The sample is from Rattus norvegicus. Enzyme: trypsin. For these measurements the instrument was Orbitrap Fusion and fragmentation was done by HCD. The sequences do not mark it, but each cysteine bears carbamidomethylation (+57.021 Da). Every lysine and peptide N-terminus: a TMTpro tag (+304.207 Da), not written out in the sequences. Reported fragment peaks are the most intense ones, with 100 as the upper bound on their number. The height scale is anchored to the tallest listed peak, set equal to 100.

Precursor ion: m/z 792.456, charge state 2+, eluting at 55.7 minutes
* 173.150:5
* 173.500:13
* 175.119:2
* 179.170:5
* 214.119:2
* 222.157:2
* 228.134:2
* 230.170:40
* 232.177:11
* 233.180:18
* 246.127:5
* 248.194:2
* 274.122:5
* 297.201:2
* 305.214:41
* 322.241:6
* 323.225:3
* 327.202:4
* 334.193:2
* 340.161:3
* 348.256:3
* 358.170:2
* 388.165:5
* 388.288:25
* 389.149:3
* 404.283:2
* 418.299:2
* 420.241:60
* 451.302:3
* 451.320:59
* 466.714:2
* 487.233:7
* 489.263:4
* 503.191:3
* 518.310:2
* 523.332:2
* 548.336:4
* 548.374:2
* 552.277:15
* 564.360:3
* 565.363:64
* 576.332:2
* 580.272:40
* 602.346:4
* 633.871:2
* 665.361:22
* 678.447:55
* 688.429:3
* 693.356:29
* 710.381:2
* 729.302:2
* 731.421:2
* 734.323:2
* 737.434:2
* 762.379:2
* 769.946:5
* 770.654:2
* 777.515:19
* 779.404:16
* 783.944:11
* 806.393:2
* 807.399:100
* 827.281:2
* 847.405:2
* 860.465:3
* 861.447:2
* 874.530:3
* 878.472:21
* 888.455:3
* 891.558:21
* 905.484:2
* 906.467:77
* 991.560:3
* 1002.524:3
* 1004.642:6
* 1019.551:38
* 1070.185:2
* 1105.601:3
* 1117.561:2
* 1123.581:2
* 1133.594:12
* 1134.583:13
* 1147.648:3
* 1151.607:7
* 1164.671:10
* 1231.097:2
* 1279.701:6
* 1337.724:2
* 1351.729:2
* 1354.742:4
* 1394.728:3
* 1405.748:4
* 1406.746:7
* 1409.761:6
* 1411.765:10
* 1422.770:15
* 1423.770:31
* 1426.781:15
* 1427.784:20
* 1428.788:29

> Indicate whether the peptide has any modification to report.
None to report.

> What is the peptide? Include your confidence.
  DCLNVLNK | 0.99

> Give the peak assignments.
451.320 y1, 565.363 y2, 678.447 y3, 777.515 y4, 891.558 y5, 1004.642 y6, 1164.671 y7, 420.241 b1, 580.272 b2, 693.356 b3, 807.399 b4, 906.467 b5, 1019.551 b6, 1133.594 b7, 548.336 y2-NH3, 874.530 y5-NH3, 1147.648 y7-NH3, 888.455 b5-H2O, 1002.524 b6-NH3, 552.277 a2, 665.361 a3, 779.404 a4, 878.472 a5, 991.560 a6, 1105.601 a7, 783.944 precursor-NH3²⁺, 214.119 internal-NV, 228.134 internal-LN, 246.127 internal-CL-CO, 274.122 internal-CL, 327.202 internal-LNV, 388.165 internal-CLN, 487.233 internal-CLNV, 305.214 cleaved tag

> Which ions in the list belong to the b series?
b1, b2, b3, b4, b5, b6 and b7.

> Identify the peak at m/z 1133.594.
Identity of m/z 1133.594: b7 - the first 7 residues (DCLNVLN), charge 1+.

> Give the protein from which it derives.
Prefoldin subunit 5 (Pfdn5_predicted, A6KCU4), residues 48 to 55 (not unique: other genes encoding it, 1).

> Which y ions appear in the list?
y1, y2, y3, y4, y5, y6 and y7.